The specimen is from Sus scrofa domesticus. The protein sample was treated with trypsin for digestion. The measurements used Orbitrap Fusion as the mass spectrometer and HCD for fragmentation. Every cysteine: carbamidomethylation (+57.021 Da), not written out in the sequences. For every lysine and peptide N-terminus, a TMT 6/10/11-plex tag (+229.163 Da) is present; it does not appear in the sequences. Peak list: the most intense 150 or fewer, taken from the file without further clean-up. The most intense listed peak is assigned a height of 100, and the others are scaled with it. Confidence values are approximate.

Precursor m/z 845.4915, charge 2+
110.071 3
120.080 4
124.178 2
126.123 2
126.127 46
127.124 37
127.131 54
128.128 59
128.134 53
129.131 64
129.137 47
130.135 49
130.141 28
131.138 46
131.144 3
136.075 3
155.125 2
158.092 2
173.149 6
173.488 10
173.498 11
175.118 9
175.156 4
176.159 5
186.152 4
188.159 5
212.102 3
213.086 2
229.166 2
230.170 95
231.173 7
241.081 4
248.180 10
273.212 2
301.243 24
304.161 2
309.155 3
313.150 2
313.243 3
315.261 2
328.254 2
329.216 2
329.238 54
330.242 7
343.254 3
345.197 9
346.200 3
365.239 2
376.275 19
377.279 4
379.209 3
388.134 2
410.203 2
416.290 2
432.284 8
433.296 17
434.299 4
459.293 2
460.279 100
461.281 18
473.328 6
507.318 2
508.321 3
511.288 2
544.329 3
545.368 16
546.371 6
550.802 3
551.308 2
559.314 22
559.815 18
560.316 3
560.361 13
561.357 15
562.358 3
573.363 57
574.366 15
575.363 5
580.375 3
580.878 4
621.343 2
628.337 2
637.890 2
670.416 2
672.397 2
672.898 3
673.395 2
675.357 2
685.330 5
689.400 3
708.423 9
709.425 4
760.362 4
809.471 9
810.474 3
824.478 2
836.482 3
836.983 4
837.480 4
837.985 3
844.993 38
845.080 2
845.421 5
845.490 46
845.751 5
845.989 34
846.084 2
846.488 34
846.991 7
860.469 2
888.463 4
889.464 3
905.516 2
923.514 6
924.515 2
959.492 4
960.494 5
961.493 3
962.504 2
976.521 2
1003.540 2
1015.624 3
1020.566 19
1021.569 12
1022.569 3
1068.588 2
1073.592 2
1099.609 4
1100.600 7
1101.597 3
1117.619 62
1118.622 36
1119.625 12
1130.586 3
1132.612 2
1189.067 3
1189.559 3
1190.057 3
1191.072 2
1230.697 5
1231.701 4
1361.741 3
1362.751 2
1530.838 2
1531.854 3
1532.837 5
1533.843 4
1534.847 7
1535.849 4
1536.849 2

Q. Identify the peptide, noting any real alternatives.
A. VMLPPNTFQGK (almost certain)

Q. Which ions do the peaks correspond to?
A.
- 376.275: y1+
- 433.296: y2+
- 561.357: y3+
- 708.423: y4+
- 809.471: y5+
- 923.514: y6+
- 1020.566: y7+
- 1117.619: y8+
- 559.314: y8++
- 1230.697: y9+
- 1361.741: y10+
- 329.238: b1+
- 460.279: b2+
- 573.363: b3+
- 670.416: b4+
- 544.329: y3-NH3+
- 1003.540: y7-NH3+
- 1099.609: y8-H2O+
- 1100.600: y8-NH3+
- 550.802: y8-NH3++
- 301.243: a1+
- 432.284: a2+
- 545.368: a3+
- 836.482: parent-H2O++
- 845.490: parent++
- 212.102: int PN
- 309.155: int PPN
- 313.150: int PNT
- 410.203: int PPNT
- 685.330: int PPNTFQ
- 120.080: immonium F
- 230.170: whole tag
- 126.123: reporter ion
- 126.127: reporter ion
- 127.124: reporter ion
- 127.131: reporter ion
- 128.128: reporter ion
- 128.134: reporter ion
- 129.131: reporter ion
- 129.137: reporter ion
- 130.135: reporter ion
- 130.141: reporter ion
- 131.138: reporter ion
- 131.144: reporter ion
- 231.173: whole tag 13C
- 330.242: b1+ 13C
- 377.279: y1+ 13C
- 434.299: y2+ 13C
- 461.281: b2+ 13C
- 546.371: a3+ 13C
- 551.308: y8-NH3++ 13C
- 559.815: y8++ 13C
- 560.316: y8++ 13C2
- 562.358: y3+ 13C
- 574.366: b3+ 13C
- 709.425: y4+ 13C
- 810.474: y5+ 13C
- 836.983: parent-H2O++ 13C
- 837.480: parent-H2O++ 13C2
- 837.985: parent-H2O++ 13C3
- 845.989: parent++ 13C
- 846.488: parent++ 13C2
- 846.991: parent++ 13C3
- 924.515: y6+ 13C
- 1021.569: y7+ 13C
- 1022.569: y7+ 13C2
- 1101.597: y8-NH3+ 13C
- 1118.622: y8+ 13C
- 1119.625: y8+ 13C2
- 1231.701: y9+ 13C
- 1362.751: y10+ 13C

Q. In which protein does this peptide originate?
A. 2,4-dienoyl-CoA reductase [(3E)-enoyl-CoA-producing], mitochondrial (DECR1, A0A4X1UDE2), residues 74 to 84 (other genes whose proteins hold it: 2).